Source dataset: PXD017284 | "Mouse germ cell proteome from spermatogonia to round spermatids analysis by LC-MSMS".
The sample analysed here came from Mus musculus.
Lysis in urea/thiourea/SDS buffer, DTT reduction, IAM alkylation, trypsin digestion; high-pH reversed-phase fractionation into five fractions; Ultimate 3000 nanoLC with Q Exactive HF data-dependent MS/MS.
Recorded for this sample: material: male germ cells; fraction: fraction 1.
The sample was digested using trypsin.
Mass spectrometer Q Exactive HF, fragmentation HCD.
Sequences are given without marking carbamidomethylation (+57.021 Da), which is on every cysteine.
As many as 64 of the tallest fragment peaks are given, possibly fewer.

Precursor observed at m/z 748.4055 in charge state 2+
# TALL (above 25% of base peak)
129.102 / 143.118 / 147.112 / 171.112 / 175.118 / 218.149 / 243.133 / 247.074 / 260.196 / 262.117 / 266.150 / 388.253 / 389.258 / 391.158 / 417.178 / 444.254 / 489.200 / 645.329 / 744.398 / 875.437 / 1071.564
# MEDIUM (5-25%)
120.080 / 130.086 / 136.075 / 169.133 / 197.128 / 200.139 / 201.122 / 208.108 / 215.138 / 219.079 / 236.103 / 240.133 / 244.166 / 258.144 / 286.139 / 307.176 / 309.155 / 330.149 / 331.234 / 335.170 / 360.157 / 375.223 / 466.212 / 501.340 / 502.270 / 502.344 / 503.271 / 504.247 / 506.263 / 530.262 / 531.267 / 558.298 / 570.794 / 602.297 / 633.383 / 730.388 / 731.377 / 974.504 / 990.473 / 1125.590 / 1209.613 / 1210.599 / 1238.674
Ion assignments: {"175.118": "y1 +R", "1125.590": "y9", "1238.674": "y10 +L", "258.144": "b2 +KE", "240.133": "b2-H2O"}
Putative IDs:
  KELTIEEHVIER [very likely]
Formula: C65H110N18O22
Calculated monoisotopic mass: 1494.8042 Da
Mass error: -5.2 ppm
Matched intensity: 5%
Backbone bonds with an ion: 3 of 11
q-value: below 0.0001
Protein's organism: Mus musculus